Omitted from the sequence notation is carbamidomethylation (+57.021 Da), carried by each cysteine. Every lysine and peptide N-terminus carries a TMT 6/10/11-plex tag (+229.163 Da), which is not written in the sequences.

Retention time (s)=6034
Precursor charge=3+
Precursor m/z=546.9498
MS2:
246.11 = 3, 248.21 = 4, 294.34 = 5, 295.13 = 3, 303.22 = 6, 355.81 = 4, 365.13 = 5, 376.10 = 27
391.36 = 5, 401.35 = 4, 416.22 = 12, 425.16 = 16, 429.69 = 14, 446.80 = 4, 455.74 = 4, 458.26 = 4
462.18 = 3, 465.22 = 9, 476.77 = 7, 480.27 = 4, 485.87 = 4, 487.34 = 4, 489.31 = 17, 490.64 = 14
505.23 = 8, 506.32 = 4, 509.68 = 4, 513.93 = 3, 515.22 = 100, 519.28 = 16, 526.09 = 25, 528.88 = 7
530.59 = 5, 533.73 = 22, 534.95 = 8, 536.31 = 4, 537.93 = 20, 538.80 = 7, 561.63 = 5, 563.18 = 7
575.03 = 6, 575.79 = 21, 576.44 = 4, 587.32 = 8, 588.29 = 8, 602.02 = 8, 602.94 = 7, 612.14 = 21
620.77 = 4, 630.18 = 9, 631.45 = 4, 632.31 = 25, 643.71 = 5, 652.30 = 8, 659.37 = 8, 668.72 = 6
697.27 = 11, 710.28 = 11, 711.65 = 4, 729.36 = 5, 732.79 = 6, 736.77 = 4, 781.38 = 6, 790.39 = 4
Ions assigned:
246.11  y2 +AR
303.22  y3 +G
416.22  y4 +L
563.18  y5 +M(+15.99)
710.28  y6 +F
781.38  y7 +A
630.18  b4
729.36  b5 +V
429.69  b6²⁺ +E
465.22  b7²⁺ +A
697.27  b11²⁺
612.14  b9²⁺ or b4-H2O
Peptide candidates:
* EAAEVEAFM(+15.99)LGAR | near certain, 99%
PTMs: oxidation on M9; Chemical formula: C68[13C]4H116N17[15N]O23S; Share of listed intensity explained: 18%; Bonds covered: 8 of 12; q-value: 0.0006; Source protein: Xaa-Pro dipeptidase (PAPYR_15, A0ABQ8V168); Position in protein: 474-486; Measured neutral mass: 1637.828 Da; Order not shown by the fragments: E1-E4, A12-R13

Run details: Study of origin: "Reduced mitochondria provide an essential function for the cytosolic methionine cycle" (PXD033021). Sample origin: Paratrimastix pyriformis. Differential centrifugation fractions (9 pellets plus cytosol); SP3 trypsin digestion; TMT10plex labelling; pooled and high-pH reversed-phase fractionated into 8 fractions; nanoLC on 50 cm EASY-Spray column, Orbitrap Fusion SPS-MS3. The sample: material: cells; tmt channels: differential centrifugation subcellular fractions (LOPIT). The proteins had been digested by trypsin. The instrument in this experiment was Orbitrap Fusion; ions were fragmented by CID. Fragment m/z values are accurate only to about 0.5.